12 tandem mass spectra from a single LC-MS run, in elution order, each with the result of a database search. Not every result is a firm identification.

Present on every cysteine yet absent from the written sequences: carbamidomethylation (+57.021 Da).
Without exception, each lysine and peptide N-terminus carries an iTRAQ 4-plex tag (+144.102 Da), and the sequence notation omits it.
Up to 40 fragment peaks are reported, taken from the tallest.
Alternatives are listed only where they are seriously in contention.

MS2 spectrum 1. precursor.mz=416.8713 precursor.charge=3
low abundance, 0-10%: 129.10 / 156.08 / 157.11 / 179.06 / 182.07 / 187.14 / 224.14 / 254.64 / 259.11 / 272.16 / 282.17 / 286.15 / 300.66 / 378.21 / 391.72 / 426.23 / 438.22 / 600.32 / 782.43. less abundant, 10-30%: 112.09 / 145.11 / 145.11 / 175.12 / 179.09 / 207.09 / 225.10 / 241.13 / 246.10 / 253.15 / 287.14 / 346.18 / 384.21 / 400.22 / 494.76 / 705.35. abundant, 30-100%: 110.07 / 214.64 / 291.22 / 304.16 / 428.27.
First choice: HSS(+79.97)LGDHK
Assignment confidence: 80%
Next best: HS(+79.97)SLGDHK [20%]
What each peak is, assuming the first: 291.22 (y1), 428.27 (y2), 214.64 (y2²⁺), 272.16 (y3²⁺), 600.32 (y4), 300.66 (y4²⁺), 282.17 (b1), 782.43 (y6-H3PO4), 391.72 (y6-H3PO4²⁺), 438.22 (b3-H3PO4), 384.21 (precursor-H3PO4³⁺), 110.07 (imm H), 145.11 (whole tag)

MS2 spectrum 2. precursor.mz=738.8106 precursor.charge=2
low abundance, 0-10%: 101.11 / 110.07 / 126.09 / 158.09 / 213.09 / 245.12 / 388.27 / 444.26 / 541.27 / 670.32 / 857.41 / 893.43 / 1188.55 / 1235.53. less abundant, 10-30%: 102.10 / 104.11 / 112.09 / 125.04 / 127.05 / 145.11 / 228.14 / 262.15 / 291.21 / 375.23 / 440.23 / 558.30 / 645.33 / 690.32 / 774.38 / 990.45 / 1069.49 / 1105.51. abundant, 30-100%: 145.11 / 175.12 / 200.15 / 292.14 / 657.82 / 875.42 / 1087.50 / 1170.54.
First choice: M(+15.99)PDTESNS(+79.97)LSR
Assignment confidence: 98%
What each peak is: 175.12 (y1), 262.15 (y2), 375.23 (y3), 292.14 (b1), 158.09 (y1-NH3), 245.12 (y2-NH3), 444.26 (y4-H3PO4), 558.30 (y5-H3PO4), 645.33 (y6-H3PO4), 774.38 (y7-H3PO4), 875.42 (y8-H3PO4), 990.45 (y9-H3PO4), 1087.50 (y10-H3PO4), 440.23 (b3-CH4SO), 541.27 (b4-CH4SO), 670.32 (b5-CH4SO), 213.09 (internal PD), 112.09 (imm R-NH3), 145.11 (whole tag)

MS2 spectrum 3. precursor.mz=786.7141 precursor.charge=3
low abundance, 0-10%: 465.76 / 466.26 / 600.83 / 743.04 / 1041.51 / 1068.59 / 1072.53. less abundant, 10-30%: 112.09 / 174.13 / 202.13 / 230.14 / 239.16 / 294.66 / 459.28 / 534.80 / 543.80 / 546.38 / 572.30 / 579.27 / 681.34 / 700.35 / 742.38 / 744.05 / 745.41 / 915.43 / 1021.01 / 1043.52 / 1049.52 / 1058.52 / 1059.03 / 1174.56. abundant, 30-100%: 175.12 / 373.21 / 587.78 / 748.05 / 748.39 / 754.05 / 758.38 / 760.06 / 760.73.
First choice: GSS(+79.97)KDLLDNQSQEEQRR
Assignment confidence: 45%
Next best: GS(+79.97)SKDLLDNQSQEEQRR [45%]
What each peak is, assuming the first: 175.12 (y1), 459.28 (y3), 230.14 (y3²⁺), 294.66 (y4²⁺), 1174.56 (y9), 587.78 (y9²⁺), 758.38 (y12²⁺), 202.13 (b1), 915.43 (y7-NH3), 579.27 (y9-NH3²⁺), 745.41 (b5-H3PO4), 373.21 (b5-H3PO4²⁺), 543.80 (b8-H3PO4²⁺), 600.83 (b9-H3PO4²⁺), 1043.52 (b16-H3PO4²⁺), 174.13 (a1), 754.05 (precursor-H3PO4³⁺), 112.09 (imm R-NH3)

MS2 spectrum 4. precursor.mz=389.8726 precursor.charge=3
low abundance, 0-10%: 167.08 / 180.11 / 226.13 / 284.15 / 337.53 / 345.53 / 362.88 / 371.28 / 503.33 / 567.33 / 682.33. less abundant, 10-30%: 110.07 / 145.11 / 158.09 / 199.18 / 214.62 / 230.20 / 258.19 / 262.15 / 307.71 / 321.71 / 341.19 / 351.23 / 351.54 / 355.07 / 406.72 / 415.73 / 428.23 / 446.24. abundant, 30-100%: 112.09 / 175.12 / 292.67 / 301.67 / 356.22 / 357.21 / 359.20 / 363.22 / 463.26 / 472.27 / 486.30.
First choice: LLDRS(+79.97)PSR
Assignment confidence: 99%
What each peak is: 175.12 (y1), 262.15 (y2), 359.20 (y3), 180.11 (y3²⁺), 258.19 (b1), 371.28 (b2), 486.30 (b3), 321.71 (b4²⁺), 158.09 (y1-NH3), 341.19 (y3-H2O), 428.23 (y4-H3PO4), 214.62 (y4-H3PO4²⁺), 292.67 (y5-H3PO4²⁺), 406.72 (y7-H3PO4²⁺), 356.22 (b5-H3PO4²⁺), 230.20 (a1), 357.21 (precursor-H3PO4³⁺), 112.09 (imm R-NH3), 145.11 (whole tag)

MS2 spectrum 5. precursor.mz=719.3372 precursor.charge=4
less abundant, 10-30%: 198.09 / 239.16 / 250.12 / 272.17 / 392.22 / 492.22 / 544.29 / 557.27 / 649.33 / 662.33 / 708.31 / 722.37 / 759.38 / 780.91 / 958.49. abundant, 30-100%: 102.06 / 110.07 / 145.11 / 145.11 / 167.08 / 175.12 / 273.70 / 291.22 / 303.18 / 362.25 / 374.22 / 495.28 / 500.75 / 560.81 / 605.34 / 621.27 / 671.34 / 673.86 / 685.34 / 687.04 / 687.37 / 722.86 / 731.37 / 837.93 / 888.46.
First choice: M(+15.99)QAES(+79.97)QSPTNVDLEDKEREQR
Assignment confidence: 50%
Next best: M(+15.99)QAESQS(+79.97)PTNVDLEDKEREQR [40%]
What each peak is, assuming the first: 175.12 (y1), 303.18 (y2), 495.28 (y6²⁺), 673.86 (y9²⁺), 731.37 (y10²⁺), 780.91 (y11²⁺), 837.93 (y12²⁺), 888.46 (y13²⁺), 544.29 (y7-NH3²⁺), 722.37 (y10-H2O²⁺), 722.86 (y10-NH3²⁺), 102.06 (imm E), 145.11 (whole tag)

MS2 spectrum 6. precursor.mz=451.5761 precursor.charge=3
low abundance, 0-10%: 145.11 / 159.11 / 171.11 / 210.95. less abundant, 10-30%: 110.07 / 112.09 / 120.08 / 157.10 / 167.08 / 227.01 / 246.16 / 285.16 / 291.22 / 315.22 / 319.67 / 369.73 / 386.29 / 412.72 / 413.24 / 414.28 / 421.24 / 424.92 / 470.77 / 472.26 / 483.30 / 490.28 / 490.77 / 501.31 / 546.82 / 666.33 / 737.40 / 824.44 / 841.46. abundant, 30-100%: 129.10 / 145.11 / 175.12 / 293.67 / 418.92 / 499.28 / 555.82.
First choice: LGVSVS(+79.97)PSRAR
Assignment confidence: 95%
What each peak is: 175.12 (y1), 246.16 (y2), 293.67 (y5²⁺), 315.22 (b2), 414.28 (b3), 501.31 (b4), 472.26 (y4-NH3), 285.16 (y5-NH3²⁺), 841.46 (y8-H3PO4), 421.24 (y8-H3PO4²⁺), 470.77 (y9-H3PO4²⁺), 499.28 (y10-H3PO4²⁺), 483.30 (b4-H2O), 386.29 (a3), 418.92 (precursor-H3PO4³⁺), 129.10 (internal GV-CO), 157.10 (internal GV), 112.09 (imm R-NH3), 145.11 (whole tag)

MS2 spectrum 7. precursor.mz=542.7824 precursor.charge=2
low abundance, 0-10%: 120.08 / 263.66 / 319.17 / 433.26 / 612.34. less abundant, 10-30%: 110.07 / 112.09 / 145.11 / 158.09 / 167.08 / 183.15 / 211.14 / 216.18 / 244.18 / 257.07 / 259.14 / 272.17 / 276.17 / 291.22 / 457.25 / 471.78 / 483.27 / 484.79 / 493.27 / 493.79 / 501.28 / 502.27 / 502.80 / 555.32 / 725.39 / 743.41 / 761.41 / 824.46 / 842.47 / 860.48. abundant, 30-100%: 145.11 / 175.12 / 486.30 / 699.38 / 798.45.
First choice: VSTS(+79.97)PLTR
Assignment confidence: 98%
What each peak is: 175.12 (y1), 276.17 (y2), 486.30 (y4), 244.18 (b1), 158.09 (y1-NH3), 259.14 (y2-NH3), 555.32 (y5-H3PO4), 743.41 (y7-H3PO4), 501.28 (b4-H3PO4), 216.18 (a1), 493.79 (precursor-H3PO4²⁺), 112.09 (imm R-NH3), 145.11 (whole tag)

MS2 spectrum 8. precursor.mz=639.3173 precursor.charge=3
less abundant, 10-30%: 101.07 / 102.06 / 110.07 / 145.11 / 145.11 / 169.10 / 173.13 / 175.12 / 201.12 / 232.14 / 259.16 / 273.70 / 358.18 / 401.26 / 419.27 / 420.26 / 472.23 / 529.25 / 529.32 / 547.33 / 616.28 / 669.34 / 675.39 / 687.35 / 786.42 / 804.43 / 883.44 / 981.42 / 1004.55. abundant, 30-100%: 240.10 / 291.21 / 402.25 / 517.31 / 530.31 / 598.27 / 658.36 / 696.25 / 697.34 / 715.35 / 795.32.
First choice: SGS(+79.97)NGSVVSLEQQQK
Assignment confidence: 98%
What each peak is: 291.21 (y1), 419.27 (y2), 547.33 (y3), 675.39 (y4), 804.43 (y5), 1004.55 (y7), 232.14 (b1), 401.26 (y2-H2O), 402.25 (y2-NH3), 529.32 (y3-H2O), 530.31 (y3-NH3), 658.36 (y4-NH3), 786.42 (y5-H2O), 358.18 (b3-H3PO4), 472.23 (b4-H3PO4), 529.25 (b5-H3PO4), 616.28 (b6-H3PO4), 696.25 (b6-H2O), 715.35 (b7-H3PO4), 795.32 (b7-H2O), 981.42 (b9-H2O), 173.13 (internal SL-CO), 201.12 (internal SL), 101.07 (imm Q), 102.06 (imm E), 145.11 (whole tag)

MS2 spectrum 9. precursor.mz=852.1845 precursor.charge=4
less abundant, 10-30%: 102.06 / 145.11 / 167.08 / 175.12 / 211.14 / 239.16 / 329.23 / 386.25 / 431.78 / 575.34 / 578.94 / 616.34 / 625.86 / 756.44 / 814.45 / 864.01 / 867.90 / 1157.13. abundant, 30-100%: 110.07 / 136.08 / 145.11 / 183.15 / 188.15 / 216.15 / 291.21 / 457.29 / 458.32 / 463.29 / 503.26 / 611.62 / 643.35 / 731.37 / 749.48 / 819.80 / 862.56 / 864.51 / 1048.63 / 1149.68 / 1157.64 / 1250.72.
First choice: ALGAADLM(+15.99)EHHSGSQS(+79.97)PLLTTGELGKEK
Assignment confidence: 45%
Next best: ALGAADLM(+15.99)EHHS(+79.97)GSQSPLLTTGELGKEK [25%]; ALGAADLM(+15.99)EHHSGS(+79.97)QSPLLTTGELGKEK [15%]
What each peak is, assuming the first: 291.21 (y1), 749.48 (y4), 862.56 (y5), 431.78 (y5²⁺), 1048.63 (y7), 1149.68 (y8), 575.34 (y8²⁺), 1250.72 (y9), 625.86 (y9²⁺), 216.15 (b1), 329.23 (b2), 386.25 (b3), 457.29 (b4), 643.35 (b6), 756.44 (b7), 867.90 (b16-H3PO4²⁺), 188.15 (a1), 183.15 (internal PL-CO), 211.14 (internal PL), 102.06 (imm E), 110.07 (imm H), 145.11 (whole tag)

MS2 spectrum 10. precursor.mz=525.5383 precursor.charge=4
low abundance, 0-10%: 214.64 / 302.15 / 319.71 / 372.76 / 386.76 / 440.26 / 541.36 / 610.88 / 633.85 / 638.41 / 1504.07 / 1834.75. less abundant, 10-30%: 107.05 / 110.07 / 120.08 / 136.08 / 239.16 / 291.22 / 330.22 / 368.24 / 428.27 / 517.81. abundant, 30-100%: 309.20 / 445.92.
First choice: LKELFDYS(+79.97)PPLHK
Assignment confidence: 90%
Next best: LKELFDY(+79.97)SPPLHK [10%]
What each peak is, assuming the first: 291.22 (y1), 428.27 (y2), 214.64 (y2²⁺), 541.36 (y3), 638.41 (y4), 319.71 (y4²⁺), 368.24 (y5²⁺), 330.22 (b3²⁺), 386.76 (b4²⁺), 517.81 (b6²⁺), 633.85 (b8-H3PO4²⁺), 110.07 (imm H), 120.08 (imm F), 136.08 (imm Y)

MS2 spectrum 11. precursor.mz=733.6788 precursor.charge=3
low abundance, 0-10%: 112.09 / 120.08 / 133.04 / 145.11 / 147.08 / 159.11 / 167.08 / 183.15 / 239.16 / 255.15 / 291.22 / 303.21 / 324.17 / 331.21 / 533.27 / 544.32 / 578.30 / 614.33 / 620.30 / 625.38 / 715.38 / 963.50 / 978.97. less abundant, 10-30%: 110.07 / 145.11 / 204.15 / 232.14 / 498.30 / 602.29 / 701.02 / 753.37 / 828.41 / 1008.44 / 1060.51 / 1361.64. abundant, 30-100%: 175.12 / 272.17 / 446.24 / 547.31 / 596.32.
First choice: SVDSSLCDLLRDPSAS(+79.97)PR
Assignment confidence: 80%
Next best: SVDSSLCDLLRDPS(+79.97)ASPR [20%]
What each peak is, assuming the first: 175.12 (y1), 272.17 (y2), 232.14 (b1), 331.21 (b2), 446.24 (b3), 533.27 (b4), 620.30 (b5), 1008.44 (b8), 753.37 (b12²⁺), 255.15 (y2-NH3), 596.32 (y6-H3PO4), 547.31 (y10-H3PO4²⁺), 828.41 (y15-H3PO4²⁺), 602.29 (b5-H2O), 715.38 (b6-H2O), 204.15 (a1), 303.21 (a2), 701.02 (precursor-H3PO4³⁺), 498.30 (internal DLLR), 112.09 (imm R-NH3), 133.04 (imm C(cam)), 145.11 (whole tag)

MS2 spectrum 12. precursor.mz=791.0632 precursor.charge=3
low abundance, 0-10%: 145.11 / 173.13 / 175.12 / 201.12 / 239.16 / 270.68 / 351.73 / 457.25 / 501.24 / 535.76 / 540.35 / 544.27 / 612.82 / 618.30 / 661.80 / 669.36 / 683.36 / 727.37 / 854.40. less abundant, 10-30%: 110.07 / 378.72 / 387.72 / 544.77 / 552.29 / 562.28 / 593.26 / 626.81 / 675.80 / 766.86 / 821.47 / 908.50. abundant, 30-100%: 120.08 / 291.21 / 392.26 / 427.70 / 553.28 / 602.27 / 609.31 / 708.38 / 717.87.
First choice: RRT(+79.97)TDFSDFLSIVGCTK
Assignment confidence: 95%
What each peak is: 291.21 (y1), 392.26 (y2), 552.29 (y3), 609.31 (y4), 708.38 (y5), 821.47 (y6), 908.50 (y7), 854.40 (b5), 427.70 (b5²⁺), 501.24 (b6²⁺), 602.27 (b8²⁺), 675.80 (b9²⁺), 540.35 (b3-H3PO4), 270.68 (b3-H3PO4²⁺), 378.72 (b5-H3PO4²⁺), 553.28 (b8-H3PO4²⁺), 593.26 (b8-H2O²⁺), 626.81 (b9-H3PO4²⁺), 683.36 (b10-H3PO4²⁺), 766.86 (b11-H2O²⁺), 173.13 (internal LS-CO), 201.12 (internal LS), 120.08 (imm F), 145.11 (whole tag)

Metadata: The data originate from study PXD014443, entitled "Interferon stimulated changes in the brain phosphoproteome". The sample originates from Mus musculus. Urea/thiourea lysis, reduction/alkylation, trypsin digestion, 4-plex iTRAQ labelling, phosphopeptide enrichment into single, multi and non-phosphorylated pools, offline HILIC fractionation (10 fractions), DDA on Q Exactive Plus. Sample conditions: material: primary astrocytes; extract: singly phosphorylated peptides; fraction: 2. The protein sample was treated with trypsin for digestion.